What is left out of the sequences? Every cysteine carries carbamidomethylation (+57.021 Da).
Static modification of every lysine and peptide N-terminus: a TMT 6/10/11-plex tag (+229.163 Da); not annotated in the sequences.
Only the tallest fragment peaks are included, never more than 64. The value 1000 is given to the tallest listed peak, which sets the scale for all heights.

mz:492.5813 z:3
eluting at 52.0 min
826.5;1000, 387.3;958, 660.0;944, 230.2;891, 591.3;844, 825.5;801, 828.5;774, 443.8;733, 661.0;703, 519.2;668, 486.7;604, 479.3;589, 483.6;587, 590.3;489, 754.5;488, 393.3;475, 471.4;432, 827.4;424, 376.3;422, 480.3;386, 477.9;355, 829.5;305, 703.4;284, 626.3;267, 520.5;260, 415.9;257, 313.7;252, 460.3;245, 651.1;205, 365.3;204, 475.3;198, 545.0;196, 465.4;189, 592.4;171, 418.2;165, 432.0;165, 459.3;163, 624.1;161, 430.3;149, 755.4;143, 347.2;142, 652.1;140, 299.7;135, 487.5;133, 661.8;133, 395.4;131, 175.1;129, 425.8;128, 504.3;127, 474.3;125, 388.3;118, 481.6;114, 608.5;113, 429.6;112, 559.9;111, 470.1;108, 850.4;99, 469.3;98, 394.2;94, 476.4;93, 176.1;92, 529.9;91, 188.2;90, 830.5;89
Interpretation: HCVM(ox)IATAGDR
Chance of being right: 99%
Close rivals: none close
PTMs: oxidation on M4; Precursor mass error: -0.2 ppm; Backbone bonds with an ion: 8 of 10; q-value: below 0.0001; Protein: Chaperone Ric-8A (RIC8A, Q9NPQ8); Location: 257-267; Protein's organism: Homo sapiens; Stretches of unproven order: H1-C2, G9-D10
Peak assignments:
- 175.1: y1
- 313.7: b3^2
- 347.2: y3
- 387.3: b4^2
- 418.2: y4
- 425.8: y8^2
- 443.8: b5^2
- 475.3: y9^2
- 479.3: b6^2
- 486.7: precursor-H2O^3
- 519.2: y5
- 529.9: b7^2
- 590.3: y6
- 626.3: b3
- 703.4: y7
- 850.4: y8

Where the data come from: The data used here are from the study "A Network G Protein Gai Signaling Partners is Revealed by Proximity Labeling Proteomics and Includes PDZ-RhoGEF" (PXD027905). Sample: Homo sapiens. Proteins were proteolysed with trypsin. Mass spectrometer: Orbitrap Fusion. Fragmentation method: CID. MS2 resolution: low (0.5 m/z tolerance).